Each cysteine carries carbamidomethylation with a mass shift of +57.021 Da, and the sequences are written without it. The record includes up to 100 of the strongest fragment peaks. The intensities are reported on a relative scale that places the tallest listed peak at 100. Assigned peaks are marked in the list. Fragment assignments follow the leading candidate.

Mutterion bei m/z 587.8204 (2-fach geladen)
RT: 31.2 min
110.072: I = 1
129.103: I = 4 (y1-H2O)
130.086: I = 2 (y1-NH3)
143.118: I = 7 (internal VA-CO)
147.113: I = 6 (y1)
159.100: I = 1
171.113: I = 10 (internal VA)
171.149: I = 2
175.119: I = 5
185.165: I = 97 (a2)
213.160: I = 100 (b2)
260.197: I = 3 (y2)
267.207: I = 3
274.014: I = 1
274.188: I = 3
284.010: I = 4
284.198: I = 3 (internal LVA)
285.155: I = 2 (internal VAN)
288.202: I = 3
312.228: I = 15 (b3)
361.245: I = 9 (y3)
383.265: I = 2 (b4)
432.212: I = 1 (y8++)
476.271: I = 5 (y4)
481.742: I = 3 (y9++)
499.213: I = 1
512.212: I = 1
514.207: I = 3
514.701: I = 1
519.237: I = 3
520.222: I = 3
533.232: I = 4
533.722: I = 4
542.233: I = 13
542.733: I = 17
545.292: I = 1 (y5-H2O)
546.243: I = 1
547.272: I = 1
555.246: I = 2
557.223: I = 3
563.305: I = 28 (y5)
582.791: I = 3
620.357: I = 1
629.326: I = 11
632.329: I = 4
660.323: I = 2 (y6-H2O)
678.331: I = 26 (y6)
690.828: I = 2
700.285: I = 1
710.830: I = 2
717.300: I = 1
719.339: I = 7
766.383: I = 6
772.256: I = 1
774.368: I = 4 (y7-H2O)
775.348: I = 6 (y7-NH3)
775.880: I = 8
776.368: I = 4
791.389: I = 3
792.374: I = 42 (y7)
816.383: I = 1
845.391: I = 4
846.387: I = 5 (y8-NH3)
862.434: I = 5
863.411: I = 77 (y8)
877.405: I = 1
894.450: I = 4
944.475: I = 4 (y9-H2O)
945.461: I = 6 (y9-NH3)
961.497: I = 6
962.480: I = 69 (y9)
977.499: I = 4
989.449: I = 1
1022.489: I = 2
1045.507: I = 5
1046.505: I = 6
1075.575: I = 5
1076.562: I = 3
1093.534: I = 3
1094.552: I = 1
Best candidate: VLVANN(+0.98)SDTLK [confident]
Modifications: deamidation on N6; Elemental formula: C50H87N13O19; Mass error: +1.8 ppm; Cleavages seen: 9 of 10; From protein: F-box/LRR-repeat protein 3 (FBXL3, Q9UKT7); Location: 191-201; Observed mass: 1173.626 Da

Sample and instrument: The sample originates from Homo sapiens. The protein sample was treated with trypsin for digestion. Which fragmentation method? HCD.